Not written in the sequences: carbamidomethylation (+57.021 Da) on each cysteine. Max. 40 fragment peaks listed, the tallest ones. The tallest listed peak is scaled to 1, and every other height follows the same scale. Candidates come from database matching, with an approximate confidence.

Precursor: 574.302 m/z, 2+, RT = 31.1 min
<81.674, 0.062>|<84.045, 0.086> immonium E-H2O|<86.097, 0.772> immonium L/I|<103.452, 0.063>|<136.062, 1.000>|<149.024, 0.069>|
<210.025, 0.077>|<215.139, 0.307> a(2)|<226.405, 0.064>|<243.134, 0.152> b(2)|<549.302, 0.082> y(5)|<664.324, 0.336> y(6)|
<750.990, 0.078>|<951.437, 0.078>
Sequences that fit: {"EILQDSSVTR": "very likely, 90%"}
Monoisotopic mass: 1146.5881 Da | Explained intensity: 54% | Backbone bonds with an ion: 3 of 9 | Observed mass: 1146.589 Da | Order taken from the database: E1-I2, L3-Q4, S6-R10

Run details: Phosphopeptide enrichment by HAMMOC; proteomics LC-MS/MS processed with MaxQuant. Proteins were digested with trypsin.